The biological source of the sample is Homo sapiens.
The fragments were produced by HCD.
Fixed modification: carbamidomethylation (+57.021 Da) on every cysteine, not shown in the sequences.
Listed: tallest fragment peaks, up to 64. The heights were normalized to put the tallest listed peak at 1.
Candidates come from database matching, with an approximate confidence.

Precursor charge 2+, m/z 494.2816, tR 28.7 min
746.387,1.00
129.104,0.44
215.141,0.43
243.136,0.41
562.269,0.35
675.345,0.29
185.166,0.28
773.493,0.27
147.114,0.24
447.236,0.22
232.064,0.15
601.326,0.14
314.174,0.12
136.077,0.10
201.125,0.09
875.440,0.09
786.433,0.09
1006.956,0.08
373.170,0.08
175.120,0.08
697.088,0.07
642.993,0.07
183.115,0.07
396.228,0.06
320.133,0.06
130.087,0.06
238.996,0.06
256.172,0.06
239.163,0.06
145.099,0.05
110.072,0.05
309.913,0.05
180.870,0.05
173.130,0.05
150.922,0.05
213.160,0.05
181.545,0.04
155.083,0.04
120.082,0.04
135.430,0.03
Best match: LKALDHYK, 0.90
Modifications: none
Elemental formula: C46H74N12O12
Theoretical neutral mass: 986.5549 Da
Precursor error: -6.3 ppm
Share of listed intensity explained: 46%
Bond coverage: 5 of 7
Order not shown by the fragments: L1-K2, H6-Y7
Fragment matches:
| m/z | ion |
|---|---|
| 110.07 | imm H |
| 129.10 | y1-H2O+ |
| 130.09 | y1-NH3+ |
| 136.08 | imm Y |
| 147.11 | y1+ |
| 447.24 | y3+ |
| 562.27 | y4+ |
| 675.35 | y5+ |
| 746.39 | y6+ |